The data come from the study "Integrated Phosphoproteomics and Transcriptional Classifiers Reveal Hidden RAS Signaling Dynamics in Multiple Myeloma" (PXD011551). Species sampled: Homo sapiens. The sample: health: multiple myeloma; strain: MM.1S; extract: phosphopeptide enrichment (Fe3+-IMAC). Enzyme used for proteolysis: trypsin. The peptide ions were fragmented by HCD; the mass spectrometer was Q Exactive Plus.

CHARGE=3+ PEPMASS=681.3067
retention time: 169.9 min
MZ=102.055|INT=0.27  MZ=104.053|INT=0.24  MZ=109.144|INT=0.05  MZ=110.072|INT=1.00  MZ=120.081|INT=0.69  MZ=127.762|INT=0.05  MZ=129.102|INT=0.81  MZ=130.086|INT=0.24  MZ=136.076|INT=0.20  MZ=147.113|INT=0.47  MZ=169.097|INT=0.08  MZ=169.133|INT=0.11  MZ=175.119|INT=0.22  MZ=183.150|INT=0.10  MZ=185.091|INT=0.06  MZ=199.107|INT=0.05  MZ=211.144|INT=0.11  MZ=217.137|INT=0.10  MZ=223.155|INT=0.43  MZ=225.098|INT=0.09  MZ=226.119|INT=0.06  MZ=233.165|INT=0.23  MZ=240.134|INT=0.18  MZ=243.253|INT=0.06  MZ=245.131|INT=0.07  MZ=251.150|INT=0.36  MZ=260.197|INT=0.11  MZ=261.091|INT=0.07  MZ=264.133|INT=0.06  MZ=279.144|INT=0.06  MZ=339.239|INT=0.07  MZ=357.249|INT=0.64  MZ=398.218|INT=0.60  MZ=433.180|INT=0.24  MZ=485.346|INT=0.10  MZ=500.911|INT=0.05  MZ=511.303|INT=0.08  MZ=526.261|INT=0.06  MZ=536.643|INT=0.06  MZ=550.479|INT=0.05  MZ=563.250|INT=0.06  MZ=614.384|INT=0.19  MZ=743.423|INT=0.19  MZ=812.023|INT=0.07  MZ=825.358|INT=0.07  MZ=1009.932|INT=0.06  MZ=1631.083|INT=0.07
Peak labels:
m/z 147.113: y_1
m/z 260.197: y_2
m/z 357.249: y_3
m/z 485.346: y_4
m/z 614.384: y_5
m/z 743.423: y_6
m/z 398.218: b_3
m/z 511.303: b_4
m/z 129.102: y_1-H2O
m/z 130.086: y_1-NH3
m/z 339.239: y_3-H2O
m/z 233.165: a_2
m/z 183.150: int(PL-CO)
m/z 211.144: int(PL)
m/z 217.137: int(IM-CO)
m/z 223.155: int(LH-CO)
m/z 245.131: int(IM)
m/z 251.150: int(LH)
m/z 261.091: int(ME)
m/z 102.055: imm. E
m/z 104.053: imm. M
m/z 110.072: imm. H
m/z 120.081: imm. F
Proposed sequence: FLHIMEDDS[Phospho]MEEKPLK
Match probability: 99%
PTMs: phosphorylation on S9 | Elemental formula: C86H137N20O31PS2 | Intensity explained: 77% | Cleavages seen: 8 of 15 | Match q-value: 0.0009 | From protein: Lysine-specific demethylase 5A (KDM5A, P29375) | Residues: 1480-1495 | Observed mass: 2040.898 Da | Order not fixed by the main ion series: F1-H3, M5-M10